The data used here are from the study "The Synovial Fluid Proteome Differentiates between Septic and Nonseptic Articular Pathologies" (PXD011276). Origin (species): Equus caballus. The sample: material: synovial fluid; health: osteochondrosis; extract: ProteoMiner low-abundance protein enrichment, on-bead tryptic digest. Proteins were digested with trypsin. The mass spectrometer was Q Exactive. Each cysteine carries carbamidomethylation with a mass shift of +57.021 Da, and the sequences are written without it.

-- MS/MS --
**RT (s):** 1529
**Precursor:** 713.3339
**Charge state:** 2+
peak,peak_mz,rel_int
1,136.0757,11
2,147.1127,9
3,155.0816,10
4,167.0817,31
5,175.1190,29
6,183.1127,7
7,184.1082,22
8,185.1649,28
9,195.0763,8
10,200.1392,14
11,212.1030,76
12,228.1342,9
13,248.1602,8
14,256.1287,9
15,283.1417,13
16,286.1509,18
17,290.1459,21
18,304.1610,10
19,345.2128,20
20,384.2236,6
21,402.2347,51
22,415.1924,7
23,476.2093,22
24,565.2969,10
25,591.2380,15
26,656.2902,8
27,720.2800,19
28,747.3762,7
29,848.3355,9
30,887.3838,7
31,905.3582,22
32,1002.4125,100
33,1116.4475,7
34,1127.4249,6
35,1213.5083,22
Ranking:
1. LVPNPGQEDADRD [99%]
Modifications: none | Chemical formula: C58H92N18O24 | Error: +0.0 ppm | Protein match: Cartilage oligomeric matrix protein (COMP, F6U3D3) | Protein positions: 490-502 | Taxon: Equus caballus | Observed mass: 1424.653 Da | Specificity: one end was not made by the enzyme
Peaks accounted for: 1002.4125 (y9) | 185.1649 (a2) | 1213.5083 (y11) | 905.3582 (y8) | 476.2093 (y4) | 290.1459 (y2) | 720.2800 (y6) | 591.2380 (y5) | 283.1417 (PGQ internal) | 848.3355 (y7) | 1116.4475 (y10)